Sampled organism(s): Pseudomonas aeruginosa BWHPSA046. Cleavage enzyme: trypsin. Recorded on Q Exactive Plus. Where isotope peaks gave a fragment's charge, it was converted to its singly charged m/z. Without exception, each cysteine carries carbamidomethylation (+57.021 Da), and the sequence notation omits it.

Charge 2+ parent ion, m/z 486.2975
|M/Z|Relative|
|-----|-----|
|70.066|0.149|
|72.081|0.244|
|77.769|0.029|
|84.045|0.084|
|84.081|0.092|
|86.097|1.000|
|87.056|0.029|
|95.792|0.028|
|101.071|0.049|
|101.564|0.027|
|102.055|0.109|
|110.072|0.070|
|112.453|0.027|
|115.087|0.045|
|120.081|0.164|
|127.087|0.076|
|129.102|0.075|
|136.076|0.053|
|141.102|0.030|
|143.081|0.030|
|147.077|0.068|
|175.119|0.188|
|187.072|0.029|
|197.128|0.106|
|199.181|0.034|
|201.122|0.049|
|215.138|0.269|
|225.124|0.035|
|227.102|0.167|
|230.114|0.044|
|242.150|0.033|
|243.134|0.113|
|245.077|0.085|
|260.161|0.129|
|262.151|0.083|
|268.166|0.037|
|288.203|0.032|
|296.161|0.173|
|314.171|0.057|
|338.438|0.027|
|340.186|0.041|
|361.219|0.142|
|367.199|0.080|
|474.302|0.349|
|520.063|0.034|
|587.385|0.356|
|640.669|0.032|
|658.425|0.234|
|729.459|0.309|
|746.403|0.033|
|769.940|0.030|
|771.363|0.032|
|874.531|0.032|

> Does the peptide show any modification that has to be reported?
None to report.

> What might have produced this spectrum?
ELAALLVSR
Estimated confidence: high
Also possible: -

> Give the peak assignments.
imm(V) at 72.081, imm(E-H2O) at 84.045, imm(L/I) at 86.097, a1 at 102.055, int(AA-CO) at 115.087, int(AA) at 143.081, y1 at 175.119, a2 at 215.138, b2-H2O at 225.124, b2 at 243.134, y2 at 262.151, b3-H2O at 296.161, b3 at 314.171, y3 at 361.219, b4-H2O at 367.199, y4 at 474.302, y5 at 587.385, y6 at 658.425, y7 at 729.459